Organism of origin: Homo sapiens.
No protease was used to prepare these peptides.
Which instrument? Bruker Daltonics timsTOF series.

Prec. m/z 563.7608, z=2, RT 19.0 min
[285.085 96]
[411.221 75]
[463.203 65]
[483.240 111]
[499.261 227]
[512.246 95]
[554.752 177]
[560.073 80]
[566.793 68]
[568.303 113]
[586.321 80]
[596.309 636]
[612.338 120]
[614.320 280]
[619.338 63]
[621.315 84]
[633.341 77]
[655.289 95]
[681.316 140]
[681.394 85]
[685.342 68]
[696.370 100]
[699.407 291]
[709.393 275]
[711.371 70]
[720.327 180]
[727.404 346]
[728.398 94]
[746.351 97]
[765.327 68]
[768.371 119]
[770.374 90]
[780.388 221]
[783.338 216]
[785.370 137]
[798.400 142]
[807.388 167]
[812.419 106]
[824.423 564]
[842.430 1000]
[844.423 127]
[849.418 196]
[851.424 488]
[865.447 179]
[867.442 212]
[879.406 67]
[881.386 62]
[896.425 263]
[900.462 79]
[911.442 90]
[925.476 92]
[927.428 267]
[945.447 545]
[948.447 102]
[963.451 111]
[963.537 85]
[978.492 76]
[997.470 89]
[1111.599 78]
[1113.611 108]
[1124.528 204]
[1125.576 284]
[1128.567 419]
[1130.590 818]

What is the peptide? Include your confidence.
ETIRNIDCY
Conf.: 0.99

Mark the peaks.
y2: 285.085
internal RNID: 499.261
parent-H2O++: 554.752
a5: 586.321
b5-H2O: 596.309
b5: 614.320
a6: 699.407
b6-H2O: 709.393
b6: 727.404
b6 M+1: 728.398
y6-H2O: 765.327
y6: 783.338
b7-H2O: 824.423
b7: 842.430
y7: 896.425
b8-H2O: 927.428
b8: 945.447
y8: 997.470